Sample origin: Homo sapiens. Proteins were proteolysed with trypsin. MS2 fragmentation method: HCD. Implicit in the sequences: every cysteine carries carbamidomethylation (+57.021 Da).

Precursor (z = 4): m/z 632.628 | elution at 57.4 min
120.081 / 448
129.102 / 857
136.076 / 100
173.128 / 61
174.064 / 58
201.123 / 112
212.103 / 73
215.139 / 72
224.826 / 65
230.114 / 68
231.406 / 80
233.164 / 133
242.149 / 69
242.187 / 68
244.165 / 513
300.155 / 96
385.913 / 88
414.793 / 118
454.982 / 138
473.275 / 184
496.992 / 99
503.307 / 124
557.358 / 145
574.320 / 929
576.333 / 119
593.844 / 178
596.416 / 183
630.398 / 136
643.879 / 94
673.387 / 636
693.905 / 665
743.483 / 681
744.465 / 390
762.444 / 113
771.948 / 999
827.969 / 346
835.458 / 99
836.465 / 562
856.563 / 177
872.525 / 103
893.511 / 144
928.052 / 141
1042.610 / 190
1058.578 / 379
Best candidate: LKLGAIFLEGVTVKGVTQVTTQPK (prob. 0.99)
PTMs: none | Molecular formula: C116H199N29O33 | Calculated mass: 2526.4785 Da | Matched intensity: 79% | Bonds covered: 13 of 23 | Taxon: Homo sapiens | Neutral mass: 2526.483 Da | Order not shown by the fragments: L1-K2, L3-I6, T12-V13, G15-Q18, T21-Q22, P23-K24
Matched peaks: 120.081 Imm-F | 129.102 y1-H2O | 173.128 int. VT-CO | 201.123 int. VT | 212.103 int. TQ-H2O | 230.114 int. TQ | 233.164 b5-H2O²⁺ | 242.149 int. LGA | 242.187 b2 | 244.165 y2 | 300.155 int. LEG | 473.275 y4 | 574.320 y5 | 593.844 y11²⁺ | 596.416 b6 | 673.387 y6 | 693.905 y13²⁺ | 743.483 b7 | 771.948 y15²⁺ | 827.969 y16-NH3²⁺ | 836.465 y16²⁺ | 856.563 b8 | 928.052 b18²⁺ | 1042.610 b10 | 1058.578 y10